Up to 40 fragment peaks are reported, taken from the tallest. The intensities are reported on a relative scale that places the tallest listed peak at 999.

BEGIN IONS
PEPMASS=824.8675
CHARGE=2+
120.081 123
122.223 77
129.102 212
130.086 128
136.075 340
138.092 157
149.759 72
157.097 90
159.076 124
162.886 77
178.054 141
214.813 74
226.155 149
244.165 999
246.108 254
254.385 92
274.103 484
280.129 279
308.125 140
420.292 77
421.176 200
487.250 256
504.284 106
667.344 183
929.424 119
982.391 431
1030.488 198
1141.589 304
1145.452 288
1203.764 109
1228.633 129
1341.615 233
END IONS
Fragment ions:
- 244.165: y2
- 504.284: y4
- 667.344: y5
- 1030.488: y8
- 1341.615: y11
- 308.125: b2
- 982.391: b8
- 1145.452: b9
- 129.102: y1-18
- 130.086: y1-17
- 226.155: y2-18
- 487.250: y4-17
- 280.129: a2
- 120.081: immonium F
- 136.075: immonium Y
Putative IDs:
1. (cam)-SYSSHTFDYPYPK - 0.55
Neutral mass: 1647.720 Da

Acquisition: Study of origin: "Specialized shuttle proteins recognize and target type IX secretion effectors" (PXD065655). The material is from Flavobacterium johnsoniae. The sample: strain: CJ1827 (streptomycin-resistant derivative of ATCC 17061); material: cell lysate; medium: Casitone Yeast Extract (CYE); extract: anti-GFP co-immunoprecipitation after DSSO cross-linking. Proteolysis: trypsin. The instrument in this experiment was Q Exactive Plus. The software merged each recognised isotope cluster into one peak at charge 1.